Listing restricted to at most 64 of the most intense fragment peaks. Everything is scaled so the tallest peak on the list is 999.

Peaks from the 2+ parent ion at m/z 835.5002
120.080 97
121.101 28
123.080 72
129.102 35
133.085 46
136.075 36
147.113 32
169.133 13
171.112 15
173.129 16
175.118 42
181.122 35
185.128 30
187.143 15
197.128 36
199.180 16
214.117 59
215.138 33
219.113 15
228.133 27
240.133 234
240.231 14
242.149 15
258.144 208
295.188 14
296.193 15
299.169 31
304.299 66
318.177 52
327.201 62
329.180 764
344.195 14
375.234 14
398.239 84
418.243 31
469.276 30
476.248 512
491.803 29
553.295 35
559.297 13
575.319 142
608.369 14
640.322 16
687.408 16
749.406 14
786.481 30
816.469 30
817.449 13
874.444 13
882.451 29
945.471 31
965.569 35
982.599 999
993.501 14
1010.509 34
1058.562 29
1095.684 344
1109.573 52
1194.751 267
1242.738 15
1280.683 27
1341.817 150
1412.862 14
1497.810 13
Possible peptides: {"(+43.01)-TLAFVIPVVQALLSR": "secure"}
Species: Homo sapiens
Precursor neutral mass: 1668.986 Da
Annotated peaks:
ion	m/z
y1	175.118
y3	375.234
y6	687.408
y7	786.481
y9	982.599
y9++	491.803
y10	1095.684
y11	1194.751
y12	1341.817
y13	1412.862
b2	258.144
b3	329.180
b4	476.248
b5	575.319
b2-H2O	240.133
b9-H2O	965.569
int. PV-CO	169.133
int. LA	185.128
int. PV	197.128
int. AF	219.113
int. VQ	228.133
int. PVV	296.193
int. VQA	299.169
int. AFV	318.177
int. VVQ	327.201
int. VVQA	398.239
immonium F	120.080

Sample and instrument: The analysed material came from Homo sapiens. Sample details: run type: fraction series; strain: HEK293; material: cells; dose: 1 mg peptide; fraction: 03. The digest was prepared with trypsin. Fragmentation = HCD.